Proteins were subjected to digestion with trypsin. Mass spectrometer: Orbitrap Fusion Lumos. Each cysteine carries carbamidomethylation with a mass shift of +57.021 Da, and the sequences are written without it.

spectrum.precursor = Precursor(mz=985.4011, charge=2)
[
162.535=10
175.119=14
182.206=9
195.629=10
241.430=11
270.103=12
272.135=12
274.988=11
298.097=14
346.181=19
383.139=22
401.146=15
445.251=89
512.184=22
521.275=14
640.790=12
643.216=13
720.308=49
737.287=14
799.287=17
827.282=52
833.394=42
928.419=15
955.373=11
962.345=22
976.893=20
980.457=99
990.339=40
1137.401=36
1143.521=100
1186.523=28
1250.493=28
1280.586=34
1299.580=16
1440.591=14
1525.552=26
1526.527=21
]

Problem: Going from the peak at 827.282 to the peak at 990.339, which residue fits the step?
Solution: Spacing 163.057 -> tyrosine (Y), residue mass 163.063.

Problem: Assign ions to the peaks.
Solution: y1 +R (175.12), y3 +GN (346.18), y4 +V (445.25), y6 +CD (720.31), y7 +I (833.39), y8 +F (980.46), y9 +Y (1143.52), y10 +H (1280.59), y10 2+ (640.79), y11 +C (1440.59), b4 (401.15), b7 +ECH (827.28), b8 +Y (990.34), b9 +F (1137.40), b10 +I (1250.49), b12 +CD (1525.55), y2-NH3 (272.14), b4-H2O (383.14), b5-H2O (512.18), a7 (799.29), a8 (962.35), precursor-NH3 2+ (976.89), int(CH-CO) (270.10), int(CH) (298.10)

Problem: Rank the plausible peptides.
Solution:
* [Gln->pyro-Glu]-QMGTECHYFICDVGNR, near certain